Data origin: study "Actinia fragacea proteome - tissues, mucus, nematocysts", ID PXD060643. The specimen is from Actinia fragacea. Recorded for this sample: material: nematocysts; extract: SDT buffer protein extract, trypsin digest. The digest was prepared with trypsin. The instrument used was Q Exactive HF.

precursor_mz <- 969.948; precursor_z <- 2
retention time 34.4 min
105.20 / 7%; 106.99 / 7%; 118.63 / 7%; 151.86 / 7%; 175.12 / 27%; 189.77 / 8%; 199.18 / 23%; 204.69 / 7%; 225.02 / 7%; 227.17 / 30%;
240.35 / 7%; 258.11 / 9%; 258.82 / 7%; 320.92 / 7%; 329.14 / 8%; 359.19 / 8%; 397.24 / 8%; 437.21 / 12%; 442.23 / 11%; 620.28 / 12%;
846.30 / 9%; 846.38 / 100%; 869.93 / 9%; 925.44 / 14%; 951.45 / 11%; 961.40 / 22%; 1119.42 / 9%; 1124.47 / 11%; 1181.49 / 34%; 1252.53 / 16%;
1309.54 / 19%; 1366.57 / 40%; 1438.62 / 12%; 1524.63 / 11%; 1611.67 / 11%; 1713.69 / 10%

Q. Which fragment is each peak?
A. 620.28 = y(5), 846.38 = y(7), 961.40 = y(8), 1124.47 = y(9), 1181.49 = y(10), 1252.53 = y(11), 1309.54 = y(12), 1366.57 = y(13), 1524.63 = y(15), 1611.67 = y(16), 227.17 = b(2), 359.19 = y(3)-H2O, 397.24 = b(4)-H2O, 199.18 = a(2)

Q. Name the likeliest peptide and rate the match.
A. {"LLTSSAGGAGYDPENEETK": 0.99}

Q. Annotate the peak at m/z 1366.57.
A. The ion y(13) accounts for m/z 1366.57: the last 13 residues (GGAGYDPENEETK), charge 1+.

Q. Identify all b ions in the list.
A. b2.

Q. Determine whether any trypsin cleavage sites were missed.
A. No missed cleavages.

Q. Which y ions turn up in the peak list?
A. y5, y7, y8, y9, y10, y11, y12, y13, y15 and y16.